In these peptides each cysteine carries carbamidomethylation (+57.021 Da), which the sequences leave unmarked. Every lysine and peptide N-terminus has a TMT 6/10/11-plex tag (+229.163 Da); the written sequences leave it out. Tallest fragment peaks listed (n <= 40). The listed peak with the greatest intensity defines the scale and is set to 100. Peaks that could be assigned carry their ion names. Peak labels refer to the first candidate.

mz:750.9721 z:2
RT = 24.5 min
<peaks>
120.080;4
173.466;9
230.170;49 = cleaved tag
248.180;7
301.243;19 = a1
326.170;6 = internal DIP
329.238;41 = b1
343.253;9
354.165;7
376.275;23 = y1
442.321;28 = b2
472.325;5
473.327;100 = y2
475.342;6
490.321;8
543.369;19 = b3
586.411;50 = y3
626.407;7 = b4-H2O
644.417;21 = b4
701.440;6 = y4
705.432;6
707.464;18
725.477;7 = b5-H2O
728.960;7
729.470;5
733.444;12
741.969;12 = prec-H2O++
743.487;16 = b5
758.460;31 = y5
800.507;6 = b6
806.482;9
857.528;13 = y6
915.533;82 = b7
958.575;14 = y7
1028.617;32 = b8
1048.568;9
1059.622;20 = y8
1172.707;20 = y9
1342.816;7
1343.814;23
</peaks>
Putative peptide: VLTTVGDIPK, almost certain, 99%
Mods: only the fixed ones | Elemental formula: C63[13C]8H123N13[15N]2O19 | Calculated monoisotopic mass: 1499.9329 Da | Cleavages seen: 9 of 9 | Protein match: Glucosamine 6-phosphate N-acetyltransferase (CTHT_0011460, G0S0W3) | Order not fixed by the main ion series: none

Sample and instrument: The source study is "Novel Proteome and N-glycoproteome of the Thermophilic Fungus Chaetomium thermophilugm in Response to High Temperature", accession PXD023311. The analysed material came from Thermochaetoides thermophila. The sample: strain: CGMCC 3.17990; material: mycelium; medium: CCM medium; time: 3 days growth; temperature: 30, 50 and 55 °C mixed in one TMT set; fraction: 12. Proteolysis was carried out with trypsin. Fragmentation was carried out by HCD, with Q Exactive Plus as the instrument.